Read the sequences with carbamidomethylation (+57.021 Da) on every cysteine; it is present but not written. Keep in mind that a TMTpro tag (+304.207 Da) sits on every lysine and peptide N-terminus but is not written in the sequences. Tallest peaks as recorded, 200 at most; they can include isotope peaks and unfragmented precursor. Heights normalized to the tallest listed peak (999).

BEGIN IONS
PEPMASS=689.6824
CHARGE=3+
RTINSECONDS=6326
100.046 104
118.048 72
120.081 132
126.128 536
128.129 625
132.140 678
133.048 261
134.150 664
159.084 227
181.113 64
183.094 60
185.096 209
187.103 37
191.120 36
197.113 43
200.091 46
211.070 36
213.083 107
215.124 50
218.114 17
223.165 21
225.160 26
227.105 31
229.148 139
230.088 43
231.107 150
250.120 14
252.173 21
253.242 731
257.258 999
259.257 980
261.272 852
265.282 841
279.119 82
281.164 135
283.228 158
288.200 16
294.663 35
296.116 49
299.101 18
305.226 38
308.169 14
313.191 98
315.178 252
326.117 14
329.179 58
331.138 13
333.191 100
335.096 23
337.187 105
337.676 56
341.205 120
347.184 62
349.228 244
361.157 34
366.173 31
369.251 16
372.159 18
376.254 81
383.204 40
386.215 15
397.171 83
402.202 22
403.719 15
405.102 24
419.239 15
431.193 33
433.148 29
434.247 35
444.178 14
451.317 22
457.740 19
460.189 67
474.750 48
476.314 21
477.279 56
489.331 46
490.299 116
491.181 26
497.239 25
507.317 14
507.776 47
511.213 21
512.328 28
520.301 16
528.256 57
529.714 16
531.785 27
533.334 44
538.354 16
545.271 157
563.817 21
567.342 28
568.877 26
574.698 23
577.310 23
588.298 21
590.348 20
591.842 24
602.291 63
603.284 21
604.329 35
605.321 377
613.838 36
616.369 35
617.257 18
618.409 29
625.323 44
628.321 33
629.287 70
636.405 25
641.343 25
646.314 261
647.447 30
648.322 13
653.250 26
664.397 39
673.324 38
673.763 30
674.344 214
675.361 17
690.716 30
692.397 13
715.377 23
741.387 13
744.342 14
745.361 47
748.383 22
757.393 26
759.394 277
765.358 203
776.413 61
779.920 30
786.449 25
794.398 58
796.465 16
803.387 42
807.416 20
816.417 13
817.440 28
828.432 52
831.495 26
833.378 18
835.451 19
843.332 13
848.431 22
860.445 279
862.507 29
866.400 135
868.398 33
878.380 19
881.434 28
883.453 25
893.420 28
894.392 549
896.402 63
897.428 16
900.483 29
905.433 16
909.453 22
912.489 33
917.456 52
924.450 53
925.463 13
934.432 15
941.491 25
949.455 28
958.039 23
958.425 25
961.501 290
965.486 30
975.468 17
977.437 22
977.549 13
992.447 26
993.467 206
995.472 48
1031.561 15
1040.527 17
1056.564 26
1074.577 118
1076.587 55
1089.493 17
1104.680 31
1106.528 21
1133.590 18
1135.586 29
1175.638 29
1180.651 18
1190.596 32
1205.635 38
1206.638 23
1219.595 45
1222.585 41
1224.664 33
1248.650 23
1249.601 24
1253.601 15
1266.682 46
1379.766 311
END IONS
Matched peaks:
reporter ion: 126.13
reporter ion: 128.13
reporter ion: 132.14
reporter ion: 134.15
y3-H2O: 315.18
y3: 333.19
b1: 376.25
y4-NH3: 431.19
b2: 490.30
y5: 545.27
b3-NH3: 588.30
b3: 605.32
y6-NH3: 629.29
y6: 646.31
y7-H2O: 741.39
y7: 759.39
b4: 765.36
y8: 860.45
a5: 866.40
b5: 894.39
y9: 961.50
b6-H2O: 975.47
b6: 993.47
y10-H2O: 1056.56
y10: 1074.58
b8-NH3: 1190.60
Peptide matches:
#1 ANDCEVLTTLTPDTGR, very high
Calculated mass: 2066.0275 Da; Precursor error: -1.0 ppm; Explained intensity: 34%; Bond coverage: 12 of 15; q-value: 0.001; Neutral mass: 2066.025 Da; Peptide ends: one end was not made by the enzyme

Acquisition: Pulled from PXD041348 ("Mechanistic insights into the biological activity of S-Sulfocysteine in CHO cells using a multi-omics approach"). The origin of the sample is Cricetulus griseus. The study examines how S-sulfocysteine, a cysteine derivative used in feeds, is taken up and metabolized by antibody-producing CHO-K1 GS cells during a fed-batch process. Cells fed cysteine or S-sulfocysteine were sampled over culture days for metabolomics and TMT-based proteomics. These runs are high-pH fractions of one TMT-multiplexed day-10 proteome sample. Sample details: run type: fraction series; strain: CHO-K1 GS; material: cells; extract: tryptic peptides, high pH reversed-phase fraction; fraction: fraction 1. Proteins were subjected to digestion with trypsin. The instrument used was timsTOF Pro.